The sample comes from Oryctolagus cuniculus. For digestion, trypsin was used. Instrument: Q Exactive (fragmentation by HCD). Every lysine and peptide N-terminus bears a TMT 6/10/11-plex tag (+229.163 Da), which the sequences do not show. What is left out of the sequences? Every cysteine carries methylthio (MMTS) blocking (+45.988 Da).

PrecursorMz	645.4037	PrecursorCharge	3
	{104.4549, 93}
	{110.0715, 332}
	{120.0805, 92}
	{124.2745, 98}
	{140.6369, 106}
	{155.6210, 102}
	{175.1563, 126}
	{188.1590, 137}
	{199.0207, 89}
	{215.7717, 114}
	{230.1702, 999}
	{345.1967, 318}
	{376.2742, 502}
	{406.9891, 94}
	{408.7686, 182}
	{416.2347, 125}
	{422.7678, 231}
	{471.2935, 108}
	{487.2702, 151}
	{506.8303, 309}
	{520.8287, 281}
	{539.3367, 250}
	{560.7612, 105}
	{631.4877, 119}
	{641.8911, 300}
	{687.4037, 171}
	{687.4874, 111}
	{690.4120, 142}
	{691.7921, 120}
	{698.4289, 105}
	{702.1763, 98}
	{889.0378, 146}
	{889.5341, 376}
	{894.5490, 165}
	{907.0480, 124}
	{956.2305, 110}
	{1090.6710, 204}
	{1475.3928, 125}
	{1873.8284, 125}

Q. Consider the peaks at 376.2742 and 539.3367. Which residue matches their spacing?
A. Observed 163.0625, residue mass 163.0633, matched to tyrosine (Y).

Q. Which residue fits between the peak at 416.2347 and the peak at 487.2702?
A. The gap comes to 71.0355. The residue that fits is alanine (A), residue mass 71.0371.

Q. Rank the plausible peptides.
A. DAAKPVIELYK [99%]

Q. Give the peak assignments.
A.
ion	m/z
y1+	376.2742
y2+	539.3367
y5+	894.5490
y7+	1090.6710
b1+	345.1967
b2+	416.2347
b3+	487.2702
b4++	422.7678
b5++	471.2935
b6++	520.8287
b8++	641.8911
b9++	698.4289
whole tag	230.1702

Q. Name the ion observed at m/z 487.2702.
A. At m/z 487.2702: b3+, corresponding to the first 3 residues (DAA), charge 1+.